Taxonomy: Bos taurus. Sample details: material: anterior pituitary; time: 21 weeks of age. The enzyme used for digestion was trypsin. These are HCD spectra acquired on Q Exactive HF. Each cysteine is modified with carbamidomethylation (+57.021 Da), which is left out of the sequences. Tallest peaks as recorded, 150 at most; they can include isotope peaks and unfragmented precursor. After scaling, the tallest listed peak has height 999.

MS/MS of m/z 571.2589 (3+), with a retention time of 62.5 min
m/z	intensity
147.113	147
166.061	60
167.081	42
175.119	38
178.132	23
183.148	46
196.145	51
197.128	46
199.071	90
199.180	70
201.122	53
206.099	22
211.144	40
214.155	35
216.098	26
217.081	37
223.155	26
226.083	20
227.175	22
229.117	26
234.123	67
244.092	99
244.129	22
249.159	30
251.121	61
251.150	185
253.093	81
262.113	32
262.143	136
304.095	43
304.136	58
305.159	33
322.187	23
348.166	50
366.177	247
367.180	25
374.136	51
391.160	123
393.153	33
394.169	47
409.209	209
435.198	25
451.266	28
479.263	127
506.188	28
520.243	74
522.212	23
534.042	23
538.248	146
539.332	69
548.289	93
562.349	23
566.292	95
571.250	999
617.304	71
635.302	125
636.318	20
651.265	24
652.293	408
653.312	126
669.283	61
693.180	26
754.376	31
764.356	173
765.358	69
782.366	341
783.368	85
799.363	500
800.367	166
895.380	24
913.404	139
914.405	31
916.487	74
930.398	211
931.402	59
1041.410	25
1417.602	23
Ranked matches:
* IHDLSSEMFNEFDK, probability 0.99
Modifications: none | Mass error: -0.6 ppm | Bonds covered: 11 of 13 | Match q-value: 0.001 | Peptide ends: one end was not made by the enzyme | Residues the ladder does not order: I1-H2, S6-E7
Peak assignments: y6+ (799.363), y5+ (652.293), b7+ (782.366), b3+ (366.177), y7+ (930.398), y3+ (409.209), b2+ (251.150), b7-H2O+ (764.356), y6+ iso1 (800.367), y1+ (147.113), y4+ (538.248), b8+ (913.404), y2+ (262.143), b4+ (479.263), FNE internal (391.160), NE internal (244.092), b5+ (566.292), b5-H2O+ (548.289), SE-H2O internal (199.071), b7+ iso1 (783.368), HD internal (253.093), y4-H2O+ (520.243), b7-H2O+ iso1 (765.358), y7+ iso1 (931.402), LS internal (201.122), b3-H2O+ (348.166), SE internal (217.081), a7+ (754.376), b8+ iso1 (914.405), a4+ (451.266), NEFD internal (506.188), DL internal (229.117), a2+ (223.155), NE-CO internal (216.098), b3+ iso1 (367.180), y2-H2O+ (244.129), NE-H2O internal (226.083)